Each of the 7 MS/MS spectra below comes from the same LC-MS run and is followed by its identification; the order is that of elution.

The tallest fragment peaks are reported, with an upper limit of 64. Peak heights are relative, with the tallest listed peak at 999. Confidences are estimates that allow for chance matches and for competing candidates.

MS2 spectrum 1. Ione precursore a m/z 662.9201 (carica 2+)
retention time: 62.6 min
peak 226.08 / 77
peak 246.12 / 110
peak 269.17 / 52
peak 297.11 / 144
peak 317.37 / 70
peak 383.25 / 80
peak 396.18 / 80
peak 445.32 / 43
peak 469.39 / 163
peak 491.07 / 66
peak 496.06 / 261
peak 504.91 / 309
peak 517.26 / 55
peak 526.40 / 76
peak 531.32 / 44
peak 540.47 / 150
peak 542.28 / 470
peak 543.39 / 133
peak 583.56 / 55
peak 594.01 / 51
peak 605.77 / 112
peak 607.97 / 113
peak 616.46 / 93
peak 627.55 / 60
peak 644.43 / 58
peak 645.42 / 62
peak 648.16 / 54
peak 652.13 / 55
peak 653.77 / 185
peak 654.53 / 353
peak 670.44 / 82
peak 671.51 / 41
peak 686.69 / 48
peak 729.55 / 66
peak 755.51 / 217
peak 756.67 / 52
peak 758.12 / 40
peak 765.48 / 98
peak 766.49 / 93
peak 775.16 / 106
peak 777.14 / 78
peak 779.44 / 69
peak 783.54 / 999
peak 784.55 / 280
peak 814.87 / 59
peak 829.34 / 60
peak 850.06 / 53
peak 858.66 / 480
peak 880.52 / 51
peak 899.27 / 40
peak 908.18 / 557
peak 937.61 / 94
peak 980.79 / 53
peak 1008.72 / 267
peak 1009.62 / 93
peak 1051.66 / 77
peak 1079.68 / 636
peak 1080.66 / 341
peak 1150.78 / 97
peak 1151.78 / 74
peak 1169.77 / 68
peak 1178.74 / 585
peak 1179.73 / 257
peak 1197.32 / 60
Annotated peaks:
y(2) +VK: 246.12
y(3) +A: 317.37
y(5) +GA: 445.32
y(6) +P: 542.28
b(3) +RIL: 383.25
b(5) +LS: 583.56
b(6) +S: 670.44
b(7) +L: 783.54
b(8) +P: 880.52
b(9) +G: 937.61
b(9)^2: 469.39
b(10) +A: 1008.72
b(10)^2: 504.91
b(11) +A: 1079.68
b(11)^2: 540.47
b(12) +V: 1178.74
b(7)-18: 765.48
a(7): 755.51
a(11): 1051.66
y(12)-18 or a(12): 1150.78
parent-18^2: 653.77
y(6) M+1: 543.39
b(6) M+1: 671.51
b(7) M+1: 784.55
b(10) M+1: 1009.62
b(11) M+1: 1080.66
b(12) M+1: 1179.73
Potential peptides:
1) RILLSSLPGAAVK (prob. 99%)
Explained intensity: 60%
Measured neutral mass: 1323.826 Da

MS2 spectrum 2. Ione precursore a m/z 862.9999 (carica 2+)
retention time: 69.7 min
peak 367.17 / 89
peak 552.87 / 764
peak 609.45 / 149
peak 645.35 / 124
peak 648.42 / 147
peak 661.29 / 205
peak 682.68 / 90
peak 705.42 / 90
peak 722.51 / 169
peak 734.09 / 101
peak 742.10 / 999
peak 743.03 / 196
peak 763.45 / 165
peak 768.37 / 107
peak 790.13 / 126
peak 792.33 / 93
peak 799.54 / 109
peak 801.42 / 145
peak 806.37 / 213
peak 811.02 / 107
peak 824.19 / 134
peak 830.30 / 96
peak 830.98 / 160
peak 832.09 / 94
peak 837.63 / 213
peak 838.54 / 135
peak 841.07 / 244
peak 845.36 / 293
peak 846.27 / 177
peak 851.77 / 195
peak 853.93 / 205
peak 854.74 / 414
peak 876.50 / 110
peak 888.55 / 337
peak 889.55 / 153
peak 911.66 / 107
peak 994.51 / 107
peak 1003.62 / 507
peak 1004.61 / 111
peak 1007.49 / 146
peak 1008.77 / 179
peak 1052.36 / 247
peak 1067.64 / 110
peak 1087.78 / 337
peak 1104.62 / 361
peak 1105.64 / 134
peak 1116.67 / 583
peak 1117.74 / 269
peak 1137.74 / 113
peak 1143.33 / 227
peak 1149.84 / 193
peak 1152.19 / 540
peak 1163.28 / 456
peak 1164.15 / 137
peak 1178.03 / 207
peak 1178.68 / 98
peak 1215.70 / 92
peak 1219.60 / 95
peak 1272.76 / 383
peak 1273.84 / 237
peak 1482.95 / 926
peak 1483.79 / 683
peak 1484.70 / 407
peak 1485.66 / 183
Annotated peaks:
y(7): 645.35
y(9) +GV: 801.42
y(10) +S: 888.55
y(11) +D: 1003.62
y(12) +I: 1116.67
y(13) +V: 1215.70
y(14) +G: 1272.76
y(16) +PI: 1482.95
y(16)^2: 742.10
b(6): 609.45
b(7) +I: 722.51
b(8) +D: 837.63
b(12): 1137.74
b(17)^2: 790.13
b(7)-17: 705.42
parent-18^2: 853.93
b(8) M+1: 838.54
y(10) M+1: 889.55
y(11) M+1: 1004.61
y(12) M+1: 1117.74
y(14) M+1: 1273.84
y(16) M+1: 1483.79
Potential peptides:
1) NKPIGVIDSGVGGLTVAK (prob. 99%)
Explained intensity: 44%
Measured neutral mass: 1723.985 Da

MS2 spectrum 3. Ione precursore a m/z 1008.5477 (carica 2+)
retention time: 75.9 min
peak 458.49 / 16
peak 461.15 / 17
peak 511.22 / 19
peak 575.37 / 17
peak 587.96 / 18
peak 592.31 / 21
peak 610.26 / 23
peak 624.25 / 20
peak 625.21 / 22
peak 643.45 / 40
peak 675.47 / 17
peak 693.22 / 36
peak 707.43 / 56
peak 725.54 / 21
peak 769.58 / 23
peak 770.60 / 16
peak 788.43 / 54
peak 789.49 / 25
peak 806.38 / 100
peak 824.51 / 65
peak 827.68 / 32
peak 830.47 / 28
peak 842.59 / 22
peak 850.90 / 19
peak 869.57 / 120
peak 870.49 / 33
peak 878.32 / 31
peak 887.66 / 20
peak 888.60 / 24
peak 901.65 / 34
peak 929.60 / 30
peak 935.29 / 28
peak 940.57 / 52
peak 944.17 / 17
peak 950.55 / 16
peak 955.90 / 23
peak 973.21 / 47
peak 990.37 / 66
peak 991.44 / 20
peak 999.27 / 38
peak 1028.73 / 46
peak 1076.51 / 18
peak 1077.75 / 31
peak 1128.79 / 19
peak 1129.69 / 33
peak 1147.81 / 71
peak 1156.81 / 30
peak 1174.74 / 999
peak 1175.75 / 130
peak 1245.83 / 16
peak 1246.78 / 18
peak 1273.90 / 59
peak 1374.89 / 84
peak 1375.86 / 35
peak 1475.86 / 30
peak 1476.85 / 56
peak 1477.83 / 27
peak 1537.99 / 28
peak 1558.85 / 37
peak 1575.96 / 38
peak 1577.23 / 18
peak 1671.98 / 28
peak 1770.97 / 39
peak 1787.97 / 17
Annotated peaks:
y(4): 458.49
y(8): 869.57
y(9) +A: 940.57
y(10) +H: 1077.75
y(11) +P: 1174.74
y(12) +V: 1273.90
y(13) +T: 1374.89
y(14) +Y: 1537.99
y(14)^2: 769.58
y(16)^2 +TY: 901.65
b(7): 842.59
b(10) +PHA: 1147.81
b(14): 1558.85
b(15) +I: 1671.98
b(16) +V: 1770.97
y(11)-18: 1156.81
b(5)-18: 624.25
b(6)-18: 725.54
b(7)-18: 824.51
b(10)-18: 1129.69
y(8) M+1: 870.49
y(11) M+1: 1175.75
y(13) M+1: 1375.86
Potential peptides:
1) TITYYTVPHAPAQDIVVK (prob. 99%)
Explained intensity: 62%
Measured neutral mass: 2015.081 Da

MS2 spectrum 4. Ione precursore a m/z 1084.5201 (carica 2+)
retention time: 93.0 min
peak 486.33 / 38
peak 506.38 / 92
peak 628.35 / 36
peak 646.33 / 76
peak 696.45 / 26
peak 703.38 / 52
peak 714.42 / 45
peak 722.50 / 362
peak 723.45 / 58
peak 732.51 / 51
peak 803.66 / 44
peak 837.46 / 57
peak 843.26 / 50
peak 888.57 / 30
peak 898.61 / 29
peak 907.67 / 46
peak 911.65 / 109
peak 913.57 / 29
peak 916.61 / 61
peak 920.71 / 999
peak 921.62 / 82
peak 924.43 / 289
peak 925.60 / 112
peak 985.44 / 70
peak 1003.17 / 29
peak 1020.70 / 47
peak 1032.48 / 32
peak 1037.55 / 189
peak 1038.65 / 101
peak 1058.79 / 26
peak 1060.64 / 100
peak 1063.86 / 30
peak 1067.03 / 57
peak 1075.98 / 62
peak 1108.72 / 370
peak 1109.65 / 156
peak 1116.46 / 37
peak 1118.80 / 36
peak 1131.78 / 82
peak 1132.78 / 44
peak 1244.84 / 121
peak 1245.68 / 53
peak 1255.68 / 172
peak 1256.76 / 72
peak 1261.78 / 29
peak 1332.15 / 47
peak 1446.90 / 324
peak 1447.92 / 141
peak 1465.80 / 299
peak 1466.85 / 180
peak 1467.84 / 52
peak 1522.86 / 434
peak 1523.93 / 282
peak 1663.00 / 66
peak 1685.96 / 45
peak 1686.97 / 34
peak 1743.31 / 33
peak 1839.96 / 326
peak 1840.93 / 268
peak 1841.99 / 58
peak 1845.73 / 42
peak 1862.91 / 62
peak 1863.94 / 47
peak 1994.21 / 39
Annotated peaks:
y(4): 506.38
y(6) +SE: 722.50
y(7) +D: 837.46
y(8) +S: 924.43
y(9) +I: 1037.55
y(10) +A: 1108.72
y(11) +F: 1255.68
y(13) +PL: 1465.80
y(14) +G: 1522.86
y(15) +Y: 1685.96
y(17) +PG: 1839.96
y(17)^2: 920.71
b(6): 646.33
b(7) +G: 703.38
b(9) +PL: 913.57
b(10) +F: 1060.64
b(11) +A: 1131.78
b(12) +I: 1244.84
b(14) +SD: 1446.90
b(16) +SE: 1663.00
b(18) +AE: 1862.91
y(17)-18^2: 911.65
y(6) M+1: 723.45
y(8) M+1: 925.60
y(9) M+1: 1038.65
y(10) M+1: 1109.65
b(11) M+1: 1132.78
b(12) M+1: 1245.68
y(11) M+1: 1256.76
b(14) M+1: 1447.92
y(13) M+1: 1466.85
y(14) M+1: 1523.93
y(15) M+1: 1686.97
y(17) M+1: 1840.93
b(18) M+1: 1863.94
Potential peptides:
1) KAEPGYGPLFAISDSEAEMR (prob. 99%)
Explained intensity: 83%
Measured neutral mass: 2167.026 Da

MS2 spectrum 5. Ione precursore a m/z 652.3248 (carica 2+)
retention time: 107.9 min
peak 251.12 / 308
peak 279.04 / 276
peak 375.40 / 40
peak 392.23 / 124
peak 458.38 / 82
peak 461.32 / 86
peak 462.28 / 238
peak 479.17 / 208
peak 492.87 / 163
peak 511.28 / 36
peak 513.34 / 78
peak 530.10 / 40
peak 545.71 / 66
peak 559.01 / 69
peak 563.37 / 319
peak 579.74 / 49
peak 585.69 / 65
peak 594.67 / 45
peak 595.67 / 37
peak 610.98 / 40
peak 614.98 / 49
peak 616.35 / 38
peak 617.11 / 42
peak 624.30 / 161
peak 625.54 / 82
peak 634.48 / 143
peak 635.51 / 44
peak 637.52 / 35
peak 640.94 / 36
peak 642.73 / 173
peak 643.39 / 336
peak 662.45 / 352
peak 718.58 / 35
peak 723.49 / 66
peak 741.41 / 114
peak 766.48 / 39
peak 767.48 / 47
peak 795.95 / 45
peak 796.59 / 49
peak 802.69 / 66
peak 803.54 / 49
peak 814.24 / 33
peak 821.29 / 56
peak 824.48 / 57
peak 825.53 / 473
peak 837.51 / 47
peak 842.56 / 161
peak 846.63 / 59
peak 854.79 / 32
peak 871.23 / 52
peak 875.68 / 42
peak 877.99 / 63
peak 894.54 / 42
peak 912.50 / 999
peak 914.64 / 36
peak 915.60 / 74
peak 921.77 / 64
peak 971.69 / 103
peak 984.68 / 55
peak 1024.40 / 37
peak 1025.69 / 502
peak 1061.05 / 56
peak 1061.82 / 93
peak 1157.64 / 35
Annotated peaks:
y(3) +LDK: 375.40
y(4) +S: 462.28
y(5) +T: 563.37
y(6) +V: 662.45
y(7) +Y: 825.53
y(8) +S: 912.50
y(9) +L: 1025.69
y(9)^2: 513.34
b(2) +DY: 279.04
b(3) +L: 392.23
b(4) +S: 479.17
b(6) +YV: 741.41
b(7) +T: 842.56
b(10) +SLD: 1157.64
y(8)-18: 894.54
b(4)-18: 461.32
b(5)-18: 624.30
b(6)-18: 723.49
b(7)-18: 824.48
a(2): 251.12
parent-18^2: 643.39
Potential peptides:
1) DYLSYVTSLDK (prob. 99%)
Explained intensity: 66%
Measured neutral mass: 1302.635 Da

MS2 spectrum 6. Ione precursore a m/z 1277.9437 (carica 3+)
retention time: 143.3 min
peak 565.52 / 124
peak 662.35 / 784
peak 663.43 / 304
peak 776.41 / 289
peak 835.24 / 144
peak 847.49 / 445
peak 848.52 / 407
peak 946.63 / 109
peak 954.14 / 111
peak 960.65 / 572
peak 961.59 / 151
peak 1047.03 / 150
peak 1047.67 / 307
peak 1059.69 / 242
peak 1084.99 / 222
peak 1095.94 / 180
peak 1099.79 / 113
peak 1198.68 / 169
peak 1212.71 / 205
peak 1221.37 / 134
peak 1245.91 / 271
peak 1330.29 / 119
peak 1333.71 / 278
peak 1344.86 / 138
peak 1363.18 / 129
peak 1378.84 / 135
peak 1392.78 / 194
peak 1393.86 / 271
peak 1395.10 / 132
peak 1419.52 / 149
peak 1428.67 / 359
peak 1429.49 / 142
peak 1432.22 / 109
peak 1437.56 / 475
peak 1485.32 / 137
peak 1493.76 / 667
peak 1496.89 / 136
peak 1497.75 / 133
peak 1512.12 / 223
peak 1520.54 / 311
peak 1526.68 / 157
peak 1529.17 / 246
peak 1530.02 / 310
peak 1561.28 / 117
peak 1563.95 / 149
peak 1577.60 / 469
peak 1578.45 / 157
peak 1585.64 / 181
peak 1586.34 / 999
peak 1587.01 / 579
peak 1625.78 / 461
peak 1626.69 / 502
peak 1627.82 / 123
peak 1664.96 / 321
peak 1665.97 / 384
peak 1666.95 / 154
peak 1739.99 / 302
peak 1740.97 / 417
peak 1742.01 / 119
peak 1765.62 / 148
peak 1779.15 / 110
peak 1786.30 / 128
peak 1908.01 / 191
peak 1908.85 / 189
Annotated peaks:
y(5): 565.52
y(6) +P: 662.35
y(7) +N: 776.41
y(8) +A: 847.49
y(9) +I: 960.65
y(10) +V: 1059.69
y(12) +DA: 1245.91
y(13) +F: 1392.78
y(14) +T: 1493.76
y(16) +GN: 1664.96
y(20)^2: 1047.03
b(12): 1496.89
b(13) +E: 1625.78
b(14) +N: 1739.99
b(16) +PA: 1908.01
b(18)^2 +FL: 1084.99
b(27)^2: 1529.17
b(28)^2 +N: 1585.64
y(6) M+1: 663.43
y(9) M+1: 961.59
b(12) M+1: 1497.75
b(13) M+1: 1626.69
y(16) M+1: 1665.97
b(16) M+1: 1908.85
Potential peptides:
1) YENFDIRNDDTLENPAFLGNTFDAVIANPPYSAK (prob. 90%)
Explained intensity: 45%
Measured neutral mass: 3830.809 Da

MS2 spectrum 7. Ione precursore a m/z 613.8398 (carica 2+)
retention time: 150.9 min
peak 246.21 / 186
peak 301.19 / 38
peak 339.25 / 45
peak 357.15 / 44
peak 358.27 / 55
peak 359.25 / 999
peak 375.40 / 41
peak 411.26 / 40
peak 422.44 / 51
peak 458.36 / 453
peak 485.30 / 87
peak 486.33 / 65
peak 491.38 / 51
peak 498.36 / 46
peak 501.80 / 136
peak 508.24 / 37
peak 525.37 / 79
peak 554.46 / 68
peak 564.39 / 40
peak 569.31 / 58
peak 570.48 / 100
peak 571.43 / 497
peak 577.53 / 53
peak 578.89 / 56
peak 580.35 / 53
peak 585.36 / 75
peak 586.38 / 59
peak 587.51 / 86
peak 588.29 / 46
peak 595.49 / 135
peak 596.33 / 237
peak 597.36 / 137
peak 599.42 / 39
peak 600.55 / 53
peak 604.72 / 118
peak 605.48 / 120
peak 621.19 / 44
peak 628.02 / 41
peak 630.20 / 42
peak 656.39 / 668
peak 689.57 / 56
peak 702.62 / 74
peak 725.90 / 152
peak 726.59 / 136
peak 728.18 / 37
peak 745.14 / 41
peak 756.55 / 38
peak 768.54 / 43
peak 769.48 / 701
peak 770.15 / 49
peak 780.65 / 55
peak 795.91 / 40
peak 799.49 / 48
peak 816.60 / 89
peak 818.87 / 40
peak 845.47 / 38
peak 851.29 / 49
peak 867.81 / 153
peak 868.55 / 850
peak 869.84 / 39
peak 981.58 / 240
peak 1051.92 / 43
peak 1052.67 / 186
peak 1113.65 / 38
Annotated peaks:
y(2) +AR: 246.21
y(3) +L: 359.25
y(4) +V: 458.36
y(5) +L: 571.43
y(6) +M: 702.62
y(7) +N: 816.60
y(8)^2 +W: 501.80
b(3) +[-17.0265]-QLW: 411.26
b(4) +N: 525.37
b(5) +M: 656.39
b(6) +L: 769.48
b(7) +V: 868.55
b(8) +L: 981.58
b(9) +A: 1052.67
y(5)-17: 554.46
y(7)-17: 799.49
b(4)-17: 508.24
parent-18^2: 604.72
Potential peptides:
1) [-17.0265]-QLWNMLVLAR (prob. 99%)
Explained intensity: 64%
Measured neutral mass: 1225.665 Da

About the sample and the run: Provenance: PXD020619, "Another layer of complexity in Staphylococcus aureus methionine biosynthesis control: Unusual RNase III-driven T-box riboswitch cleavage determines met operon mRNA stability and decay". Taxon: Staphylococcus aureus subsp. aureus str. Newman. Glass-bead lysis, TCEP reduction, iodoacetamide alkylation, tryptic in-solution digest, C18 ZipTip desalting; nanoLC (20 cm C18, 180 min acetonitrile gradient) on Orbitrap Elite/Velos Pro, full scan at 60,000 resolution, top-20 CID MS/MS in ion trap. Sample conditions: strain: Newman; material: cells; medium: chemically defined medium without methionine; treatment: methionine addition after methionine deprivation; dose: 10 mM methionine; time: 240 min after methionine addition; method: Orbitrap Elite, label-free. The proteins had been digested by trypsin. Precursor fragmentation: CID. Expect fragment mass errors of up to 0.5 m/z.